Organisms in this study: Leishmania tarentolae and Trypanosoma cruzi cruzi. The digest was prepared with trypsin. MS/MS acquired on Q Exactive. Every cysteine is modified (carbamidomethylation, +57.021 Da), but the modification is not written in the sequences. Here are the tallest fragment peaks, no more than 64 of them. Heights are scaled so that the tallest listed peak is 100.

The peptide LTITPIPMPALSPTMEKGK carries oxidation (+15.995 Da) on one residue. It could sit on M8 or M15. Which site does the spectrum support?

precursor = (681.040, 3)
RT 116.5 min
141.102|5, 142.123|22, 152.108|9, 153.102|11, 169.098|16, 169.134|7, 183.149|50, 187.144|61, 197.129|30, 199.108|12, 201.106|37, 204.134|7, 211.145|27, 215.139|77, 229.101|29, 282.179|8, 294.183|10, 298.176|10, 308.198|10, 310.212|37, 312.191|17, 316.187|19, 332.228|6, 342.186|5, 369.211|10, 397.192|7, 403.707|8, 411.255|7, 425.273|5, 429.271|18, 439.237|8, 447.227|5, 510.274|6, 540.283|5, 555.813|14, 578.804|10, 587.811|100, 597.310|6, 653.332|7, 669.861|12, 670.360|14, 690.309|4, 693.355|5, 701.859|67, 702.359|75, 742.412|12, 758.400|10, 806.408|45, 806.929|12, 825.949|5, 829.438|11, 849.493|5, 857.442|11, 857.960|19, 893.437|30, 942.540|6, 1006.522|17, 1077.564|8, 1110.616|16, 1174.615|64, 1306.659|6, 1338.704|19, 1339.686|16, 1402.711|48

M15 fits y11++ at 587.811, y7 at 806.408 and y11 at 1174.615; the alternative, M8, fails to. Position of the modification: M15. Written out: LTITPIPMPALSPTM[Oxidation]EKGK.

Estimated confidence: confident, 99%
Peak annotations:
* 141.102 = PA-CO internal
* 169.098 = PA internal
* 183.149 = PI-CO internal
* 187.144 = a2
* 197.129 = b2-H2O
* 199.108 = TP internal
* 201.106 = PM-CO internal
* 204.134 = y2
* 211.145 = PI internal
* 215.139 = b2
* 229.101 = PM internal
* 294.183 = ITP-H2O internal
* 298.176 = LSP internal
* 308.198 = PIP internal
* 310.212 = b3-H2O
* 312.191 = ITP internal
* 316.187 = TIT internal
* 332.228 = y3
* 342.186 = IPM internal
* 369.211 = PALS internal
* 397.192 = PMPA internal
* 403.707 = y7++
* 411.255 = b4-H2O
* 425.273 = ITPI internal
* 429.271 = b4
* 439.237 = PIPM internal
* 447.227 = y8++
* 510.274 = PMPAL internal
* 555.813 = y11-CH4SO++
* 578.804 = y11-H2O++
* 587.811 = y11++
* 597.310 = PMPALS internal
* 653.332 = y12++
* 669.861 = y13-CH4SO++
* 670.360 = y13-CH4SO++ 13C
* 701.859 = y13++
* 702.359 = y13++ 13C
* 742.412 = y7-CH4SO
* 758.400 = y14++
* 806.408 = y7
* 806.929 = y15++
* 829.438 = y8-CH4SO
* 849.493 = b8-H2O
* 857.442 = y16++
* 893.437 = y8
* 1006.522 = y9
* 1077.564 = y10
* 1110.616 = y11-CH4SO
* 1174.615 = y11
* 1338.704 = y13-CH4SO
* 1402.711 = y13